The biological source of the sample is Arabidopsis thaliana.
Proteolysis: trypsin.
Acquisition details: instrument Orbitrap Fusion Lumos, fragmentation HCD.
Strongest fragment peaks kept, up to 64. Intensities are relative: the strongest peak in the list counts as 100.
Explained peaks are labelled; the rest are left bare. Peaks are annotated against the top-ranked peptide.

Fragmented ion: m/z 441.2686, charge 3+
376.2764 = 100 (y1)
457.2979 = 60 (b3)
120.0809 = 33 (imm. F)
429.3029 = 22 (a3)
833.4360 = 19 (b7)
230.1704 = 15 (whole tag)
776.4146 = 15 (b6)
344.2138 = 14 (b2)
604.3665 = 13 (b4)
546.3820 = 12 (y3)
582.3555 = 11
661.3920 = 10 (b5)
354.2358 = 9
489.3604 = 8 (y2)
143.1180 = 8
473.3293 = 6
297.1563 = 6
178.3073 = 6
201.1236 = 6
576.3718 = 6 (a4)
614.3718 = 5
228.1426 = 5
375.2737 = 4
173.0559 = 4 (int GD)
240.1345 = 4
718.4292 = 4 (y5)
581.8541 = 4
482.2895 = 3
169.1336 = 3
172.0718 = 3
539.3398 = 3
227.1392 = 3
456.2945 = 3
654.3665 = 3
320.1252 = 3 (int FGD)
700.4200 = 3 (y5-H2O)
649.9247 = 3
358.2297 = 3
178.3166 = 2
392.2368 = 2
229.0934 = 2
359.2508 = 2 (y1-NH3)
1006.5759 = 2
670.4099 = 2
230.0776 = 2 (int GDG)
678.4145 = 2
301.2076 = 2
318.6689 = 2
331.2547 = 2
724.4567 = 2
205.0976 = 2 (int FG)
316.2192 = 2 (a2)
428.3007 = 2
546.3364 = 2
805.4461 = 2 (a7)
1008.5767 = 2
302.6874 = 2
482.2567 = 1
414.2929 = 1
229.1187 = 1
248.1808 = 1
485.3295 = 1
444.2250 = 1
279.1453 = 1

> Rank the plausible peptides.
[+229.1629]-GGLFGDGIK[+229.1629] - 0.99

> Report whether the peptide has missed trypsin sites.
The peptide contains none.

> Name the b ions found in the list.
b2, b3, b4, b5, b6 and b7.

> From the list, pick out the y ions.
y1, y2, y3 and y5.